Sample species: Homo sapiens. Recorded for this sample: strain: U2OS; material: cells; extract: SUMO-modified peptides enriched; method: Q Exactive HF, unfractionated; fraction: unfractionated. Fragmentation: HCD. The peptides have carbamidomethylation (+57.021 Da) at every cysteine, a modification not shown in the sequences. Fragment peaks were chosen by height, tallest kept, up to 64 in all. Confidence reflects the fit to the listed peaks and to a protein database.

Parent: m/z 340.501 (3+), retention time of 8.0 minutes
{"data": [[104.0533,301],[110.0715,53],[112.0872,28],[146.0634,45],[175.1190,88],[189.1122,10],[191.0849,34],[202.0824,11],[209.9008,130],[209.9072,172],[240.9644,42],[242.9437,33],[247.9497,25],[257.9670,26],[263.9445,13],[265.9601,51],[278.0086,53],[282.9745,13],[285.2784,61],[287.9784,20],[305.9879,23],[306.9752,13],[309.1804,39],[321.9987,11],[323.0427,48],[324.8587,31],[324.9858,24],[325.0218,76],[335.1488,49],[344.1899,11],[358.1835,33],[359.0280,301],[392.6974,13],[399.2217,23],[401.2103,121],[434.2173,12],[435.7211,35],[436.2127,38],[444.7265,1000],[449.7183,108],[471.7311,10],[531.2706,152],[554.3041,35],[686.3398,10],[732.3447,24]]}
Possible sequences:
- MSNRPVCR (confidence 99%)
Modified residues: only the fixed ones | Chemical formula: C39H70N16O12S2 | Calculated mass: 1018.4801 Da | Explained intensity: 56% | Cleavages seen: 7 of 7 | Organism: Homo sapiens
Assignments: 104.0533 Imm-M, 112.0872 Imm-R-17, 175.1190 y1, 191.0849 a2, 202.0824 internal-SN, 335.1488 y2, 344.1899 y5(2+), 358.1835 internal-SNR, 392.6974 y6-17(2+), 401.2103 y6(2+), 434.2173 y3, 435.7211 y7-18(2+), 436.2127 y7-17(2+), 444.7265 y7(2+), 531.2706 y4